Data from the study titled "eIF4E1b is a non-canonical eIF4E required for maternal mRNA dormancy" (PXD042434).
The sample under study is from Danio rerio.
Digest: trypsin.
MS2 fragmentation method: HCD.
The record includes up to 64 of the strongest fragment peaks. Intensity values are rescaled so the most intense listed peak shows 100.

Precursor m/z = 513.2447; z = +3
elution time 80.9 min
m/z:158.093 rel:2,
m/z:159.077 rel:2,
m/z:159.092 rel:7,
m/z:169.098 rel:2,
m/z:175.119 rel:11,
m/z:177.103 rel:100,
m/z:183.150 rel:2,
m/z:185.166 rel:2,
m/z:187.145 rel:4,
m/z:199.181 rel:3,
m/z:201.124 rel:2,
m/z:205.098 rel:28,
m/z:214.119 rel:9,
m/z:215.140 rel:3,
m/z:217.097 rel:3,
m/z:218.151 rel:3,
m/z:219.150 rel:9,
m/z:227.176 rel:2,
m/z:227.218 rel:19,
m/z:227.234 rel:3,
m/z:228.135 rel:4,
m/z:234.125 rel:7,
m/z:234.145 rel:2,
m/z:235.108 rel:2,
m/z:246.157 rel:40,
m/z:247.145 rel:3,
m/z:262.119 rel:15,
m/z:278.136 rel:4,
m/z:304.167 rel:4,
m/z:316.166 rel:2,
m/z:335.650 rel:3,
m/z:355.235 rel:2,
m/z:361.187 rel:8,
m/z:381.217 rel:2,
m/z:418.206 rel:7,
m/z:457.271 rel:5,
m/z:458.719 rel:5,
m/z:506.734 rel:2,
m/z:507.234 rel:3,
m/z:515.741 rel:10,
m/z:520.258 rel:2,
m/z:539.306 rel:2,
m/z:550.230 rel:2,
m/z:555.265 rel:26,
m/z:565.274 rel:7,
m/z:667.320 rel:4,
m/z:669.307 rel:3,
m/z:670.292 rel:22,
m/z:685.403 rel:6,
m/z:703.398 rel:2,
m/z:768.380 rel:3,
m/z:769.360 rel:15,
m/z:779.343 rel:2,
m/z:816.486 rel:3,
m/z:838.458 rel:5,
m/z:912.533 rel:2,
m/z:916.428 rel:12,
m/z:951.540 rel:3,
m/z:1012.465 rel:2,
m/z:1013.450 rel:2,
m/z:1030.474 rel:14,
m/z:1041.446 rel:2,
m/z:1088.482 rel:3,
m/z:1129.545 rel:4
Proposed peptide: GFGFVNFVN(deam)HGDAR
Match confidence: 0.99
Not ruled out: none
PTMs: deamidation on N9 | Theoretical neutral mass: 1536.7110 Da | Precursor error: +0.8 ppm | Intensity explained: 76% | Bonds covered: 11 of 13 | Organism: Danio rerio | Precursor neutral mass: 1536.712 Da | Residues whose order the peaks leave open: G1-F2, F7-V8
Annotation:
mz,ion
175.12,y1
246.16,y2
361.19,y3
418.21,y4
555.27,y5
278.14,y5^2
670.29,y6
335.65,y6^2
916.43,y8
458.72,y8^2
1030.47,y9
515.74,y9^2
1129.55,y10
565.27,y10^2
667.32,y12^2
205.10,b2
262.12,b3
158.09,y1-17
1012.47,y9-18
1013.45,y9-17
506.73,y9-18^2
177.10,a2
234.13,a3
769.36,precursor^2
214.12,VN internal
219.15,FV-28 internal
247.15,FV internal
304.17,GFV internal
507.23,y9-18^2 13C